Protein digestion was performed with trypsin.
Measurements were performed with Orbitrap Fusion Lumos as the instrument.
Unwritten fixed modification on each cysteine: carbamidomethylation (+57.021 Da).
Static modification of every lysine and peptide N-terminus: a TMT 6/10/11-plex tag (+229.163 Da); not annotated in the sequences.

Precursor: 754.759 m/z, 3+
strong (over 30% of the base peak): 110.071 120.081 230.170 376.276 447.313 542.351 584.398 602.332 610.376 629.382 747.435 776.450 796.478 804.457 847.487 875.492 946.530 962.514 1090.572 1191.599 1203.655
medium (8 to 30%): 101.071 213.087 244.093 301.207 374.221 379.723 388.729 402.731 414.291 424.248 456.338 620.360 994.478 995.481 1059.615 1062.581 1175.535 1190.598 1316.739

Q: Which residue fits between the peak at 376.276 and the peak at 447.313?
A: The gap equals 71.037 and corresponds to alanine (A), which has a residue mass of 71.037.

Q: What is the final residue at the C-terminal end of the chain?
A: That is lysine (K).

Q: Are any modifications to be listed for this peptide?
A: The answer is no.

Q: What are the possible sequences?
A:
1) ALQSFADQLIAAGHYAK	near certain, 99%

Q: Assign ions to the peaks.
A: {"376.276": "y1", "447.313": "y2", "610.376": "y3", "747.435": "y4", "374.221": "y4²⁺", "804.457": "y5", "402.731": "y5²⁺", "875.492": "y6", "946.530": "y7", "1059.615": "y8", "301.207": "b1", "414.291": "b2", "542.351": "b3", "629.382": "b4", "776.450": "b5", "847.487": "b6", "962.514": "b7", "1090.572": "b8", "1203.655": "b9", "1316.739": "b10", "1062.581": "a8", "244.093": "internal-DQ", "101.071": "imm Q", "110.071": "imm H", "120.081": "imm F", "230.170": "tag ion"}

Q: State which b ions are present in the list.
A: b1, b2, b3, b4, b5, b6, b7, b8, b9 and b10.

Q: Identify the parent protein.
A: Spectrin alpha, non-erythrocytic 1 (SPTAN1, A0ABI8AFI9), residues 1503 to 1519.

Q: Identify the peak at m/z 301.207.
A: You are looking at b1 at m/z 301.207, which corresponds to the first residue (A), charge 1+.

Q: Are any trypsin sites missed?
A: None.